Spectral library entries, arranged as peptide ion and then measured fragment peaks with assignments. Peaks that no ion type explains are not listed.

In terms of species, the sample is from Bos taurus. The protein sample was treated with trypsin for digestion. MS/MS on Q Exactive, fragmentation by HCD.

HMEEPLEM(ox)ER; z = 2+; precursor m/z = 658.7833
175.1190 -- 330 (y1)
241.1125 -- 175 (a2)
269.1062 -- 999 (b2)
304.1624 -- 89 (y2)
380.1414 -- 275 (b3-H2O)
527.1926 -- 344 (b4)
626.7829 -- 874 (prec-CH4SO²⁺)
629.3276 -- 92 (y5-CH4SO)
650.2791 -- 134 (prec-NH3²⁺)
726.3806 -- 394 (y6-CH4SO)
790.3773 -- 474 (y6)
855.4235 -- 185 (y7-CH4SO)
866.3809 -- 142 (b7)
984.4665 -- 557 (y8-CH4SO)
1030.4617 -- 114 (y8-H2O)
1048.4587 -- 621 (y8)
1115.5062 -- 344 (y9-CH4SO)
1179.4985 -- 336 (y9)
Conf.: secure

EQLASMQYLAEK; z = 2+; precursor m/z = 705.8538
147.1129 -- 634 (y1)
230.1134 -- 174 (a2)
240.0971 -- 795 (b2-H2O)
241.0820 -- 137 (b2-NH3)
254.1503 -- 438 (internal LAS-H2O)
258.1092 -- 525 (b2)
258.1424 -- 237 (y2-H2O)
272.1622 -- 108 (internal LAS)
347.1929 -- 317 (y3)
353.1817 -- 640 (b3-H2O)
371.1911 -- 180 (b3)
460.2776 -- 180 (y4)
623.3362 -- 189 (y5)
751.4013 -- 301 (y6)
882.4442 -- 245 (y7)
969.4727 -- 999 (y8)
1040.5117 -- 711 (y9)
1153.5955 -- 578 (y10)
Conf.: secure

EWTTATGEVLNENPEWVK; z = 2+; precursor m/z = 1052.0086
147.1126 -- 356 (y1)
298.1176 -- 252 (b2-H2O)
316.1290 -- 435 (b2)
399.1648 -- 251 (b3-H2O)
571.2482 -- 323 (b5-H2O)
658.3577 -- 959 (y5)
772.3942 -- 624 (y6)
1015.4845 -- 828 (y8)
1128.5571 -- 999 (y9)
1227.6320 -- 757 (y10)
1356.6765 -- 345 (y11)
1413.6984 -- 913 (y12)
1514.7452 -- 832 (y13)
1585.7714 -- 270 (y14)
1686.8499 -- 353 (y15)
Conf.: secure

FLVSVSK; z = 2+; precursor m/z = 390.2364
147.1128 -- 999 (y1)
233.1651 -- 916 (a2)
234.1448 -- 355 (y2)
261.1590 -- 320 (b2)
315.2043 -- 101 (y3-H2O)
333.2133 -- 130 (y3)
420.2459 -- 258 (y4)
519.3152 -- 855 (y5)
632.3961 -- 266 (y6)
Conf.: secure